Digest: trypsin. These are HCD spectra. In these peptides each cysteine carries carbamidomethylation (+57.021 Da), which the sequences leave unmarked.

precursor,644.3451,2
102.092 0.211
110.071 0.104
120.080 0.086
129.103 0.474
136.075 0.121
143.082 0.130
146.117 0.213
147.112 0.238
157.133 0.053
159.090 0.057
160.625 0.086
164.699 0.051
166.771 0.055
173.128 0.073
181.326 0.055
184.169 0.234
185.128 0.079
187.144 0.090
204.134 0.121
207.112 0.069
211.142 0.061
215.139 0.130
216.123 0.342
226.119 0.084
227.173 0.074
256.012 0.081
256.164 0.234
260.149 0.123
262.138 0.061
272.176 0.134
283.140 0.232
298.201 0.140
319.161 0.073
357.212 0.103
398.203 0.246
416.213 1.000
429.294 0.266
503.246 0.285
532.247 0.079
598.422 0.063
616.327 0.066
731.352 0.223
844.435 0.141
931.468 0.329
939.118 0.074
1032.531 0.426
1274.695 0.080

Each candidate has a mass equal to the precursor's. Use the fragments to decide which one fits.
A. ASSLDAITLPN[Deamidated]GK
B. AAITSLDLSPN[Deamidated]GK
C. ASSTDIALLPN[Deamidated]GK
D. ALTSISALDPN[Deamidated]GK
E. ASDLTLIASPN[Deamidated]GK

B fits best. The matched b and y ions number 4 for A, 13 for B, 5 for C, 5 for D and 5 for E.

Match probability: 99%
Marked peaks:
  416.213 y4
  129.103 y1-H2O
  1032.531 y10
  931.468 y9
  503.246 y5
  398.203 y4-H2O
  147.112 y1
  256.164 b3
  731.352 y7
  844.435 y8
  215.139 IT internal
  143.082 b2
  204.134 y2
  357.212 b4
  187.144 IT-CO internal
  185.128 AI internal
  319.161 y3
  616.327 y6
  157.133 AI-CO internal